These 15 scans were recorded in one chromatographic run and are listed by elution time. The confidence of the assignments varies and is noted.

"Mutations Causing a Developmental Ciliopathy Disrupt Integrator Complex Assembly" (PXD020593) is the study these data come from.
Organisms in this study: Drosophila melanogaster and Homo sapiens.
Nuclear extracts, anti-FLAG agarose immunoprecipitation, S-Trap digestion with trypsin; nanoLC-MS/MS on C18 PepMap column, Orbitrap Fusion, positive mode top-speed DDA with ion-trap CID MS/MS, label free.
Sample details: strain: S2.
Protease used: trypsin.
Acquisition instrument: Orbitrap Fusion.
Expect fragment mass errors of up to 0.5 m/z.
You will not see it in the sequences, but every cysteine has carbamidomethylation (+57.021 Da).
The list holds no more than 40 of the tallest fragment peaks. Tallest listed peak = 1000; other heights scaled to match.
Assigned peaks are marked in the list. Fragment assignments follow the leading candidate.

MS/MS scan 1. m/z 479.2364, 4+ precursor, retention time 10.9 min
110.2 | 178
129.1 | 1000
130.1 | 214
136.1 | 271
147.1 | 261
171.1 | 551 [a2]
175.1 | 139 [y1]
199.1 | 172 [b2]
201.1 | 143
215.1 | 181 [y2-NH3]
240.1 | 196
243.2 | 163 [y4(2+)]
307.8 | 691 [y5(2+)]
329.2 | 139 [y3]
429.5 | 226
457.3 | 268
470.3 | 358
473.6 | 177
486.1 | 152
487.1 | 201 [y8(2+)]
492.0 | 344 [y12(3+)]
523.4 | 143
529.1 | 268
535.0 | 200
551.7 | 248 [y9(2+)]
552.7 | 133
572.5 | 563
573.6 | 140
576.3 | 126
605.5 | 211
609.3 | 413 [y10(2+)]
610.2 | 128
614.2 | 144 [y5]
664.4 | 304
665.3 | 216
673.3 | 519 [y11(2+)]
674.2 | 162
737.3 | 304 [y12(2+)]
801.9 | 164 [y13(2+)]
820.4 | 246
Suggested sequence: VVLEKQDEDEDERPGR (99%)

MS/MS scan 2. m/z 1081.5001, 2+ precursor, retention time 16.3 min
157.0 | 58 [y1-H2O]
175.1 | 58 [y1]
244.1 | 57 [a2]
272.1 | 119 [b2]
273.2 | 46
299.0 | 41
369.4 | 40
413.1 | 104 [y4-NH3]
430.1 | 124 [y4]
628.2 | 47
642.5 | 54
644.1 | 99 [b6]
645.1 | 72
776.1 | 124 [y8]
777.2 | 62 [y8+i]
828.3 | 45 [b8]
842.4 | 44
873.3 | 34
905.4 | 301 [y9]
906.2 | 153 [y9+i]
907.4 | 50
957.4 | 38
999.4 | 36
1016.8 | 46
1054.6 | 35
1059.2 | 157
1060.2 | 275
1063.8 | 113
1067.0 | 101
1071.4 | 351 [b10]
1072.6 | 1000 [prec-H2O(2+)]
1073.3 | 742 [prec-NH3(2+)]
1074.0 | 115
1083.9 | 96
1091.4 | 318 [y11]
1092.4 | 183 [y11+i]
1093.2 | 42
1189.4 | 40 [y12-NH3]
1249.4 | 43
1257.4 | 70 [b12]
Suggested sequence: RDVSGEALQDADEASSTPTGR (90%)

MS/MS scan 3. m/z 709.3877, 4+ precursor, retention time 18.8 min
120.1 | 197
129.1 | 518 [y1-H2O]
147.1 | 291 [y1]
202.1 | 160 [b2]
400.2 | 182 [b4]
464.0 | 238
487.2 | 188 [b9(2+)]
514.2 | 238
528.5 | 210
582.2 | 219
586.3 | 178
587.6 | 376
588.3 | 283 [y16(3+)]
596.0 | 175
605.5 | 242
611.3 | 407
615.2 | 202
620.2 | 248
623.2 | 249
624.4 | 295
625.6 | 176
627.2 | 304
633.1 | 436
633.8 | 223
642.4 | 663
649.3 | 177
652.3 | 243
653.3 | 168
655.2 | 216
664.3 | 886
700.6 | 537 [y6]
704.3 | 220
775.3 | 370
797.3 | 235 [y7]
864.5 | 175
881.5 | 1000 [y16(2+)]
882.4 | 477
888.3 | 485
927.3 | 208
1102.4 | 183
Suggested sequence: NSTPHHANITPQSSNPLLKPQQLLAK (90%)

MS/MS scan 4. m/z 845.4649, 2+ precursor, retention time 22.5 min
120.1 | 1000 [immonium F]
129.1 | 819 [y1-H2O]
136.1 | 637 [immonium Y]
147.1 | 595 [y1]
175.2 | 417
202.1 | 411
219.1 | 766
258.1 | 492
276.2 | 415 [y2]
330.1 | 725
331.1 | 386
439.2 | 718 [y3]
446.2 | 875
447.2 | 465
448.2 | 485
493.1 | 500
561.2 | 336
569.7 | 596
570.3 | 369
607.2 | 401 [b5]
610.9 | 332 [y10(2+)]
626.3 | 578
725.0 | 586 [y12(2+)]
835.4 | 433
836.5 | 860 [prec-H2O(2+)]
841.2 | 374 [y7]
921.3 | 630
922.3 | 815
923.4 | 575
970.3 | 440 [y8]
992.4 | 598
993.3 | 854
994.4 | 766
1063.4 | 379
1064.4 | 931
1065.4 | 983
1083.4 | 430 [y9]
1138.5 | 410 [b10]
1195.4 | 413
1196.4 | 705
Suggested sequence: KLVEHLEAFALYEK (99%)

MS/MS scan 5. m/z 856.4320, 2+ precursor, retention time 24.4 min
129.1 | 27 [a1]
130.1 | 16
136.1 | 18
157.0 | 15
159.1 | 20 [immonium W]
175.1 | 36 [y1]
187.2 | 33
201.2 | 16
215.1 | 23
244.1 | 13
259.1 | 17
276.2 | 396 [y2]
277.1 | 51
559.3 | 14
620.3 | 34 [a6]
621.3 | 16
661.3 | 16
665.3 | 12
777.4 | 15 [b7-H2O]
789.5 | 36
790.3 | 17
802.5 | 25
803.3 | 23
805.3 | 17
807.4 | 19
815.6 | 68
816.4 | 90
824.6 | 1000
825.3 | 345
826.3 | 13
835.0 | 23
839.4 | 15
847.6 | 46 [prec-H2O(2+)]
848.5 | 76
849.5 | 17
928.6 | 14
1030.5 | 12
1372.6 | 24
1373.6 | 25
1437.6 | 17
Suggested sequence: RATTAFM[Oxidation]LWLNDTR (60%)

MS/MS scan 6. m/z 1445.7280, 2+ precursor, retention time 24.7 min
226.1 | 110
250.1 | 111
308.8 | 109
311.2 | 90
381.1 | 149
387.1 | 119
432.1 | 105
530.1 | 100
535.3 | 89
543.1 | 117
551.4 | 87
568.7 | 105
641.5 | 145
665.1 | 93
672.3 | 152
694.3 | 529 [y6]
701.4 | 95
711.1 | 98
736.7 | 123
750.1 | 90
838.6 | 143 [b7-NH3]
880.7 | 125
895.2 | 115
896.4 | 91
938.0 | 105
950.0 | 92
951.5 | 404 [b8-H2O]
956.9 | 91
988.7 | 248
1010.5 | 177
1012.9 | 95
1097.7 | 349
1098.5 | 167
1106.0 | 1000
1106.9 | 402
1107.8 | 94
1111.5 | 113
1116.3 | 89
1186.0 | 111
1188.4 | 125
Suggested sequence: KLENEIKNEWLEANVSVAEPYESAK (60%)

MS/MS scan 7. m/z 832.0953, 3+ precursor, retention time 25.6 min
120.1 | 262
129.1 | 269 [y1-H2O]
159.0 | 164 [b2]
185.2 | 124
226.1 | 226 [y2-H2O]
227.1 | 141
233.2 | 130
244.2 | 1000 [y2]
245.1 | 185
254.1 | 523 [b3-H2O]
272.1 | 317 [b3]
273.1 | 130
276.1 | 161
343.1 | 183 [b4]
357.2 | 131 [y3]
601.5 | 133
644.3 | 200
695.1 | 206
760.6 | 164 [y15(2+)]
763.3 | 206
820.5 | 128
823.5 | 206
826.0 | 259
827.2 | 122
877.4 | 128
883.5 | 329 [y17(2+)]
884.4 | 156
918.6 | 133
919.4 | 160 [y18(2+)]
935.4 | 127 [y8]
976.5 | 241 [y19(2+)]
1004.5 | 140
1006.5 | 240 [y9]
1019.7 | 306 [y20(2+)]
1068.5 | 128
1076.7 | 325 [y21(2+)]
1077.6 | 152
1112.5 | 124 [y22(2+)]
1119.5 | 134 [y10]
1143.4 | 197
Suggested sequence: ASLANSNADMSANGAIASHLQLIPK (99%)

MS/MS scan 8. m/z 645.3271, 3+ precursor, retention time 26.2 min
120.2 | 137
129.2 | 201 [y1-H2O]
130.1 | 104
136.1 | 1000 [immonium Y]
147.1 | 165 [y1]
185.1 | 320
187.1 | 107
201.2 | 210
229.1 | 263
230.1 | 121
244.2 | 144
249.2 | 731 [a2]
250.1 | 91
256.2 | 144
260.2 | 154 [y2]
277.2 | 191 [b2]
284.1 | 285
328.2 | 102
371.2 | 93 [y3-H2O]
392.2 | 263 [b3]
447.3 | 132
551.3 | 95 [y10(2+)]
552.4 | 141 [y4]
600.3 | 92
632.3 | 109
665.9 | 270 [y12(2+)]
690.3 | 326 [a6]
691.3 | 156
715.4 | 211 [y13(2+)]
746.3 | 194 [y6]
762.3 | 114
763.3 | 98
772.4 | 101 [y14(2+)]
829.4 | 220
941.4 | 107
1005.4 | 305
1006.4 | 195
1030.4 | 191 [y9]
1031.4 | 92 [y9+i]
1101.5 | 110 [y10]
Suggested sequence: YLDLVNDAGNLGHYEIK (99%)

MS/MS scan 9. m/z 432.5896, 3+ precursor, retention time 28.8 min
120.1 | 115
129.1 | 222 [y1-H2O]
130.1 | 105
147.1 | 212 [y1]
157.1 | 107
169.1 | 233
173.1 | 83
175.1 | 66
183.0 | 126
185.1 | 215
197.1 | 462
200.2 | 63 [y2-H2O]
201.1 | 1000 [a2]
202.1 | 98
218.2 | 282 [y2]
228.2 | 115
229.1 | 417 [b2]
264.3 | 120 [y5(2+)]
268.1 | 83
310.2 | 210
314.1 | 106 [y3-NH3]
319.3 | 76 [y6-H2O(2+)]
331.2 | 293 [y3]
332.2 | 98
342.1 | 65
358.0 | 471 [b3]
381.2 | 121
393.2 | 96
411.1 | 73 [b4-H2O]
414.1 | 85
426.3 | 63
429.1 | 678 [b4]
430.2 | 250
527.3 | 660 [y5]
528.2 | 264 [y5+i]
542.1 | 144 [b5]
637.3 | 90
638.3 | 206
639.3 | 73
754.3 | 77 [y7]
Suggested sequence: DLEAIVQPVIAK (99%)

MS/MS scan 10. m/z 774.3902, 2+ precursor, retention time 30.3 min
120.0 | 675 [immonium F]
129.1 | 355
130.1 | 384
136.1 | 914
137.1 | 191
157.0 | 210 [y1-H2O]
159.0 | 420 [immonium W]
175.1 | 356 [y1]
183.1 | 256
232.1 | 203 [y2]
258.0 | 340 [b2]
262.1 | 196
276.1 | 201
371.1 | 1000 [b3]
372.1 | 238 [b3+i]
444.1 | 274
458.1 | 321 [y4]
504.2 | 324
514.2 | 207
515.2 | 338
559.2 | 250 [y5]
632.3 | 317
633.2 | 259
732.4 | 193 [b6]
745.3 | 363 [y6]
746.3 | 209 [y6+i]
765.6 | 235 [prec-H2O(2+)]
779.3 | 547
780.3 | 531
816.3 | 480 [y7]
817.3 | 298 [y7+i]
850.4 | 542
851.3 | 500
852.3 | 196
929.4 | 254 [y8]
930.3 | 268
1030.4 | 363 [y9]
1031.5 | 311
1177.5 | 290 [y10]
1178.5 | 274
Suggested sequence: CPIFTLAWTPEGR (99%)

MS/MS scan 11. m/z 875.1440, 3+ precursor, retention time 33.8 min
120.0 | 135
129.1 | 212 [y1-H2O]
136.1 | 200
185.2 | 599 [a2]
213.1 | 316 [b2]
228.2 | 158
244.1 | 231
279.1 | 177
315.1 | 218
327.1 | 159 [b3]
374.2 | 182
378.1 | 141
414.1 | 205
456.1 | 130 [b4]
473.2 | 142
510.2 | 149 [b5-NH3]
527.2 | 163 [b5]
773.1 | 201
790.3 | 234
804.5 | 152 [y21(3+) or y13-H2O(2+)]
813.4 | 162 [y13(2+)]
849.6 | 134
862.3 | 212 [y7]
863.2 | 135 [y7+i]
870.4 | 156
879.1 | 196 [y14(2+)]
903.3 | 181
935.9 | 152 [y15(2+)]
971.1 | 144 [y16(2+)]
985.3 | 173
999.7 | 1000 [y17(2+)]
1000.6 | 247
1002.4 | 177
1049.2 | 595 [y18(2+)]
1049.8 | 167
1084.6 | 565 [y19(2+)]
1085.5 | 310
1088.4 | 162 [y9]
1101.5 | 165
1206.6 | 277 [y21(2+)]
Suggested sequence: VLNEAVGALMWHTIILTKEDLEK (99%)

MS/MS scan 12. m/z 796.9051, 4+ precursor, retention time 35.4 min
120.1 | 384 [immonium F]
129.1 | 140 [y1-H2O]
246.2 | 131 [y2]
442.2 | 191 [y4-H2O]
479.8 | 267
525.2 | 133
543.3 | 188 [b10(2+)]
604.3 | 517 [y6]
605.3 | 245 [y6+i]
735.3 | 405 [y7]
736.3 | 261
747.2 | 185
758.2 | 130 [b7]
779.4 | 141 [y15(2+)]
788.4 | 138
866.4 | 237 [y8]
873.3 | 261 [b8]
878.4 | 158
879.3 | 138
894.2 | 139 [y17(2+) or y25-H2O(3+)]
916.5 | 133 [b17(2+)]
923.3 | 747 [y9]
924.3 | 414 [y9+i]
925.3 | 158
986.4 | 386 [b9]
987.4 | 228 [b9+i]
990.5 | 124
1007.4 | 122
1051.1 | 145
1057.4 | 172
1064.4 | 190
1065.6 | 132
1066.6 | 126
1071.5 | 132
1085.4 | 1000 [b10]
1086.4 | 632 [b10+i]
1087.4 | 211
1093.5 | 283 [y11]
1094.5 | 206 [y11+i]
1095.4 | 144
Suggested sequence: SNTLADRDIVPSEQTFGFLGLGMMGSTIVK (90%)

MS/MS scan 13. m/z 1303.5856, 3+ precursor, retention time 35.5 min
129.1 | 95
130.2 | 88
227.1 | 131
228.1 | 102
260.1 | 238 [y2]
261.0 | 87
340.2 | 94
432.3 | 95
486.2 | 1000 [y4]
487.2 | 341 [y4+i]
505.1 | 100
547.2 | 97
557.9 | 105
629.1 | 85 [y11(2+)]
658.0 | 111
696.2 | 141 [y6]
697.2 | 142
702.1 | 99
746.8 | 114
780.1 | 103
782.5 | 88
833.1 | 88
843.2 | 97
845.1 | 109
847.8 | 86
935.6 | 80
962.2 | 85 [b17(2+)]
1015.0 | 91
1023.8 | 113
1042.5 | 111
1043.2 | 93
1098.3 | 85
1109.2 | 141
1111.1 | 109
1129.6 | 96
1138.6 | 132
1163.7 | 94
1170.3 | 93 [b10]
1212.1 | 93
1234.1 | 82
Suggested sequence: QYSSLNNAYEMTFSGETVVQLCEDTDDDPIPEIK (60%)

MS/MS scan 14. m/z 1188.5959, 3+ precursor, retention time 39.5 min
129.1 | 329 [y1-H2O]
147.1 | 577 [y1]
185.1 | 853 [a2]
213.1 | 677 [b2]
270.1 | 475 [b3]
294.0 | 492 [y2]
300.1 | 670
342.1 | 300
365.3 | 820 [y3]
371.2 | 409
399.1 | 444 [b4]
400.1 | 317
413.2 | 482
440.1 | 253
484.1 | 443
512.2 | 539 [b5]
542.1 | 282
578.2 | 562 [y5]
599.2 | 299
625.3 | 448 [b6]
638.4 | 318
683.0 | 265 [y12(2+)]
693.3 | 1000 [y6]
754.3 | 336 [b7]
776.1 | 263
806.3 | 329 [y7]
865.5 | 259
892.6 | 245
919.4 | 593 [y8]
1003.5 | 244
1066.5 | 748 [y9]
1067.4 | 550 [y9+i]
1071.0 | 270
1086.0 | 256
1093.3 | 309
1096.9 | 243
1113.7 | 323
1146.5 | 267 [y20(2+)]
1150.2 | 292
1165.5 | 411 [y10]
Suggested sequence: VLGELLESMTSINHATTWSEAQVM[Oxidation]LLDNVAFK (98%)

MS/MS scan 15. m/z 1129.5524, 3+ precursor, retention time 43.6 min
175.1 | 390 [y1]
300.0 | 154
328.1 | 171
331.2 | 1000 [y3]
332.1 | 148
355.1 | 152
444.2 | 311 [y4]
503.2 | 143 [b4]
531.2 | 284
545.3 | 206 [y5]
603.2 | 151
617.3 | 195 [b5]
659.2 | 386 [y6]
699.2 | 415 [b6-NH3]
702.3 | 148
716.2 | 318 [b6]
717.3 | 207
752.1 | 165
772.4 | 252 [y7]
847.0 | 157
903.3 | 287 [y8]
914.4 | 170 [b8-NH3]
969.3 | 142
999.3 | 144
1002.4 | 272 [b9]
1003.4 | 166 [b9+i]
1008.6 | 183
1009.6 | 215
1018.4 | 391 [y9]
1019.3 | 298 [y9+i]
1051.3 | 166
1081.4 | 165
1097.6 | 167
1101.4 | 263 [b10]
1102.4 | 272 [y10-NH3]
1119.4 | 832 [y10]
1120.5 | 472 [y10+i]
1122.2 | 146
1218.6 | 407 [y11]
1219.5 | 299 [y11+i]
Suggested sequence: IFQNNVSQAVSAEDQSFGM[Oxidation]VVTDMLNTLGVR (99%)